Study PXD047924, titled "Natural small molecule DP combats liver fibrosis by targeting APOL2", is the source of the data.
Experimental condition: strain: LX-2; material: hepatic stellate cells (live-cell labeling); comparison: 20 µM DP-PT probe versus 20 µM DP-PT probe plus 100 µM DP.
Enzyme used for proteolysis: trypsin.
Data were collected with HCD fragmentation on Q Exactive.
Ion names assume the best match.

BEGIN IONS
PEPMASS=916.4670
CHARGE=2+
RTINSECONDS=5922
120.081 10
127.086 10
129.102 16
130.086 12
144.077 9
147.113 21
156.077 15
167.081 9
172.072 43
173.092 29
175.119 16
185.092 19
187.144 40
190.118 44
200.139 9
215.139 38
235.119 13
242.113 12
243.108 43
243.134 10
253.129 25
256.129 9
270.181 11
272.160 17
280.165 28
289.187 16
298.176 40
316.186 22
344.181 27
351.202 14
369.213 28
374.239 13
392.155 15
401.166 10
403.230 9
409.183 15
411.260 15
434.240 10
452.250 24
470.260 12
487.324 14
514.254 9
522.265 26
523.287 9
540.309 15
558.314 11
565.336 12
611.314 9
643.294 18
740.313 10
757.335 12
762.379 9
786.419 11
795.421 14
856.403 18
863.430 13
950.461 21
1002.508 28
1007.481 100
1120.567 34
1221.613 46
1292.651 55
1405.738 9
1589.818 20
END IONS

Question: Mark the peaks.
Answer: 147.113 = y(1) +K, 374.239 = y(3) +NL, 487.324 = y(4) +L, 762.379 = y(6) +C[Carbamidomethyl]D, 863.430 = y(7) +T, 950.461 = y(8) +S, 1007.481 = y(9) +G, 1120.567 = y(10) +I, 1221.613 = y(11) +T, 1292.651 = y(12) +A, 1405.738 = y(13) +I, 1589.818 = y(15) +PS, 172.072 = b(1) +[Carbamyl]-Q, 243.108 = b(2) +A, 611.314 = b(6), 129.102 = y(1)-H2O, 130.086 = y(1)-NH3, 409.183 = b(4)-H2O, 522.265 = b(5)-H2O, 144.077 = a(1), 167.081 = int PS-H2O, 173.092 = int AT, 185.092 = int PS, 187.144 = int TI-CO, 215.139 = int TI, 256.129 = int APS, 272.160 = int SIA, 280.165 = int PSI-H2O, 298.176 = int PSI, 369.213 = int APSI, 470.260 = int PSIAT

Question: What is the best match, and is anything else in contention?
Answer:
* [Carbamyl]-QAPSIATIGSTC[Carbamidomethyl]DLNLK (highly likely, 90%)